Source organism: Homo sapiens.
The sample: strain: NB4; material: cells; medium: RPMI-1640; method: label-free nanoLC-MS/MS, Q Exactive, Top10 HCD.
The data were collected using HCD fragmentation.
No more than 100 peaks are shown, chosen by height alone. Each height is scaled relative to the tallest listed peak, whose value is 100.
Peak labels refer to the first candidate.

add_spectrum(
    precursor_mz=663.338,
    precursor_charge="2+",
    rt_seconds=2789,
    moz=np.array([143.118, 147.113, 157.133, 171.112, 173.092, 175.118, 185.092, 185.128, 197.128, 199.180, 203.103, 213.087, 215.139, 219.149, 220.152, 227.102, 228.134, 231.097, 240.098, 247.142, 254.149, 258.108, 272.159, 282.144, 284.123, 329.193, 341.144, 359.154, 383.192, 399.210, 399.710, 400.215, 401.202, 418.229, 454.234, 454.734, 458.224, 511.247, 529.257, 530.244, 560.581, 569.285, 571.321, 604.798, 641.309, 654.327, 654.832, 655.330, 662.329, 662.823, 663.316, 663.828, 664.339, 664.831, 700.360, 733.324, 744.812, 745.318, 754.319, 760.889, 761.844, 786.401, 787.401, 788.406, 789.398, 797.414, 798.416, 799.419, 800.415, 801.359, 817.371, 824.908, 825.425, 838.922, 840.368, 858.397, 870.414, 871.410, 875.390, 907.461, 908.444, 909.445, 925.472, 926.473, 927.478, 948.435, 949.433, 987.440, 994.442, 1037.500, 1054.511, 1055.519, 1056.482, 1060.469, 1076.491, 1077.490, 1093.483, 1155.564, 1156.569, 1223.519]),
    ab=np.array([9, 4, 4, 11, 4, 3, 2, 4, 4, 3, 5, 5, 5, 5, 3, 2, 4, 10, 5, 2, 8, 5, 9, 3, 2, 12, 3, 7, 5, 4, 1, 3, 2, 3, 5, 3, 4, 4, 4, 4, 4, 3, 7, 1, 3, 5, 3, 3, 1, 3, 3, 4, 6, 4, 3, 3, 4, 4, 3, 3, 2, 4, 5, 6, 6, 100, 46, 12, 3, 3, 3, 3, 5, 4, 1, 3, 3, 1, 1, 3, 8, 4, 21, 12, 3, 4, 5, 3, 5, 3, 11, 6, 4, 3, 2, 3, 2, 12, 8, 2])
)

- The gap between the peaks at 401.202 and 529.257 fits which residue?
  The separation is 128.055, consistent with glutamine (Q) at residue mass 128.059.

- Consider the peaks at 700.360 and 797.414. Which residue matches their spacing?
  gap=97.054; residue=proline (P); residue mass=97.053

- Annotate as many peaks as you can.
  m/z 143.118: a2
m/z 171.112: b2
m/z 173.092: int(AT)
m/z 175.118: y1
m/z 203.103: int(TE-CO)
m/z 213.087: int(TE-H2O)
m/z 227.102: int(PE)
m/z 231.097: int(TE)
m/z 240.098: int(EQ-H2O)
m/z 254.149: b3-H2O
m/z 258.108: int(EQ)
m/z 272.159: b3
m/z 284.123: int(EGP)
m/z 329.193: y3
m/z 341.144: int(TEQ-H2O)
m/z 359.154: int(TEQ)
m/z 383.192: b4-H2O
m/z 399.210: y7++
m/z 399.710: y7++ isotope
m/z 401.202: b4
m/z 454.234: y8-H2O++
m/z 454.734: y8-H2O++ isotope
m/z 511.247: b5-H2O
m/z 529.257: b5
m/z 569.285: y10-H2O++
m/z 571.321: y5
m/z 604.798: y11-H2O++
m/z 654.327: prec-H2O++
m/z 654.832: prec-H2O++ isotope
m/z 655.330: prec-H2O++ 2nd isotope
m/z 700.360: y6
m/z 797.414: y7
m/z 798.416: y7 isotope
m/z 799.419: y7 2nd isotope
m/z 800.415: y7 3rd isotope
m/z 907.461: y8-H2O
m/z 908.444: y8-NH3
m/z 909.445: y8-NH3 isotope
m/z 925.472: y8
m/z 926.473: y8 isotope
m/z 927.478: y8 2nd isotope
m/z 1054.511: b10
m/z 1055.519: b10 isotope
m/z 1155.564: y10
m/z 1156.569: y10 isotope

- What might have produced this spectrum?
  {"VATEQPELEGPR": "99%"}

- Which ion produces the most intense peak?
  The signal at m/z 797.414 corresponds to y7, namely the last 7 residues (PELEGPR), charge 1+.

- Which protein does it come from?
  Nucleolar RNA helicase 2 (DDX21, Q9NR30), residues 707 to 718.

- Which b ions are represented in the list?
  b2, b3, b4, b5 and b10.